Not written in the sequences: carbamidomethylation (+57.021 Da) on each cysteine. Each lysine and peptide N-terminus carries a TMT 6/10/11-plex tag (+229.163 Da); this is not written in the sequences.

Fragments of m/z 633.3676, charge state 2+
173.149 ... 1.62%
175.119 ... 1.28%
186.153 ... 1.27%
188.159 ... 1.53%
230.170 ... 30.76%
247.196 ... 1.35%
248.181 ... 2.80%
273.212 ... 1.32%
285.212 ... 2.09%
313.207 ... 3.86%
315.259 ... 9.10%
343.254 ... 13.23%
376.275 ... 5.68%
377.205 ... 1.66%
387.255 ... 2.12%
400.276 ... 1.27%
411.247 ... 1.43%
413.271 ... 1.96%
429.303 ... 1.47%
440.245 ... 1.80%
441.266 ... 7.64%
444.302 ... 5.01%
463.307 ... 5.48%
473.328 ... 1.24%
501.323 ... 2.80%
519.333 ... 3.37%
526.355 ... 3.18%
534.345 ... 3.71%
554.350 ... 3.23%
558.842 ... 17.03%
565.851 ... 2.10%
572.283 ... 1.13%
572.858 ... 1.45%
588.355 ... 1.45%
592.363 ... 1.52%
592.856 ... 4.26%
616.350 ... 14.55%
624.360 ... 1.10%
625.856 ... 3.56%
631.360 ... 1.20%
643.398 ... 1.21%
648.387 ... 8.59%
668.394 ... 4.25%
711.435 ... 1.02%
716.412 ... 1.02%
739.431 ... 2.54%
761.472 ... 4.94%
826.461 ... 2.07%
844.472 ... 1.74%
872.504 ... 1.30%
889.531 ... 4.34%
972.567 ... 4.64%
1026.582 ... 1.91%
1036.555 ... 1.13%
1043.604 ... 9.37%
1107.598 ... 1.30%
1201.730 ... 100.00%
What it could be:
  M[Oxidation]QINASK (confidence 0.90)
Elemental formula: C48[13C]8H98N12[15N]2O16S
Calculated mass: 1264.7215 Da
Error: -0.7 ppm
Intensity explained: 27%
Backbone bonds with an ion: 6 of 6
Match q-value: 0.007
Order taken from the database: none
Peak assignments: 230.170 is intact tag | 376.275 is y1 | 377.205 is b1 | 441.266 is b2-CH4SO | 463.307 is y2 | 534.345 is y3 | 554.350 is b3-CH4SO | 624.360 is parent-H2O^2+ | 631.360 is y4-NH3 | 648.387 is y4 | 668.394 is b4-CH4SO | 739.431 is b5-CH4SO | 761.472 is y5 | 826.461 is b6-CH4SO | 872.504 is y6-NH3 | 889.531 is y6

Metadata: Protein digestion was performed with trypsin. These spectra were measured on Orbitrap Fusion Lumos.